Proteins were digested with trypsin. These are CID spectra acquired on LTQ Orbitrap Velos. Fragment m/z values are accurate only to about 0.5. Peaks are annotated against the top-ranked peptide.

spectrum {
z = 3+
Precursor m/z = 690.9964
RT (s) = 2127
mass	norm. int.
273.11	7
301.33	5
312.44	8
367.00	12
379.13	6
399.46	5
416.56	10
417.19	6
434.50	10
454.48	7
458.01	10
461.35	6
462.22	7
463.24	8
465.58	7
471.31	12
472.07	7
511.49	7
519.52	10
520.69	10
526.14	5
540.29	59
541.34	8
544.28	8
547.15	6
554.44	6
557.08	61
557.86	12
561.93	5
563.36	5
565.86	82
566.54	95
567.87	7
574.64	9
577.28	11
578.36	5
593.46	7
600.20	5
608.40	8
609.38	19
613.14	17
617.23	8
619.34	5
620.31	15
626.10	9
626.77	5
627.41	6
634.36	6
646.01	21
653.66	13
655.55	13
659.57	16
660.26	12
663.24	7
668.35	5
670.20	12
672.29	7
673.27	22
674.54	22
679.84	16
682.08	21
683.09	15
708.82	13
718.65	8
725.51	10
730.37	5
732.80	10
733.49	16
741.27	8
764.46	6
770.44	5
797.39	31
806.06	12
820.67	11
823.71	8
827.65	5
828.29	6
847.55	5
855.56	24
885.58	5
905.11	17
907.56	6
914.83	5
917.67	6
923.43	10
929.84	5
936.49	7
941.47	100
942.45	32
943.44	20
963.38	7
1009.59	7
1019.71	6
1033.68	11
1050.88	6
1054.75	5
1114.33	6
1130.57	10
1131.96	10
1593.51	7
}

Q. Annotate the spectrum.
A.
461.35 → y4
608.40 → y5
936.49 → y8
1033.68 → y9
1130.57 → y10
565.86 → y10(2+)
646.01 → y11(2+)
674.54 → y12(2+)
609.38 → b5
941.47 → b8
471.31 → b8(2+)
519.52 → b9(2+)
732.80 → b13(2+)
806.06 → b14(2+)
855.56 → b15(2+)
557.08 → y10-18(2+)
923.43 → b8-18
942.45 → b8 M+1

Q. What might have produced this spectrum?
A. TC(+57.02)HPLDGC(+57.02)PPNTIFVSQK
Probability: 99%

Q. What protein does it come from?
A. pectinesterase (BN1723_002576, A0A0G4LBV1), residues 46 to 63; number of other genes with the same peptide: 3.

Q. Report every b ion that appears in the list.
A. b5, b8, b9, b13, b14 and b15.

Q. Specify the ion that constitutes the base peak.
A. m/z 941.47 is due to b8, that is, the first 8 residues (TCHPLDGC), charge 1+.